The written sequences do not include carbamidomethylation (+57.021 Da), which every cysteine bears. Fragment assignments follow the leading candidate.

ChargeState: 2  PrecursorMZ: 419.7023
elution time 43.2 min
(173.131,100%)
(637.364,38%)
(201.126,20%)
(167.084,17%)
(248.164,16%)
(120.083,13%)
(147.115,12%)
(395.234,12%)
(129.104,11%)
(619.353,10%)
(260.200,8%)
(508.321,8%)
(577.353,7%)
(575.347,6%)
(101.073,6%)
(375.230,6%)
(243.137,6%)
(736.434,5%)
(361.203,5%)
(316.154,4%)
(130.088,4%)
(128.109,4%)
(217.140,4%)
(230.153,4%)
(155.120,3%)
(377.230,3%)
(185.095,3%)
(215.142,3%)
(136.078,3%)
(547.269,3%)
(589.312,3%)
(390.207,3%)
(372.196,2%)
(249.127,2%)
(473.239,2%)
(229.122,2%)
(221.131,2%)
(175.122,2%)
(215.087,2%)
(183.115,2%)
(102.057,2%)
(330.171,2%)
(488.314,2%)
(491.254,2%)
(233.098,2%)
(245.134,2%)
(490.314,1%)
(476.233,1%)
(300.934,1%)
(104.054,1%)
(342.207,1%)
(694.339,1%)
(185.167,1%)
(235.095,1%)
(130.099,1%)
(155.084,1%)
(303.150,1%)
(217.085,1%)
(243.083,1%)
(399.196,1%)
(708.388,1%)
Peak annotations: 175.122 is y1 +R | 361.203 is y2 +W | 476.233 is y3 +D | 547.269 is y4 +A | 694.339 is y5 +F | 120.083 is imm(F)
Best candidate: SGFADWR (prob. 0.90)
PTMs: none | Molecular formula: C38H51N11O11 | Intensity explained: 7% | Backbone bonds with an ion: 5 of 6
Apparently also in the isolation window: TVELFTK/2 at m/z 419.25, with 147.115 is y1 | 201.126 is b2 | 248.164 is y2 | 330.171 is b3 | 395.234 is y3 | 508.321 is y4 | 637.364 is y5 | 736.434 is y6

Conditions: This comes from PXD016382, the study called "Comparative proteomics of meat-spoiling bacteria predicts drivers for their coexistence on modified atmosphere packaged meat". The protease used was trypsin. MS2 spectra: HCD, acquired on Q Exactive HF-X.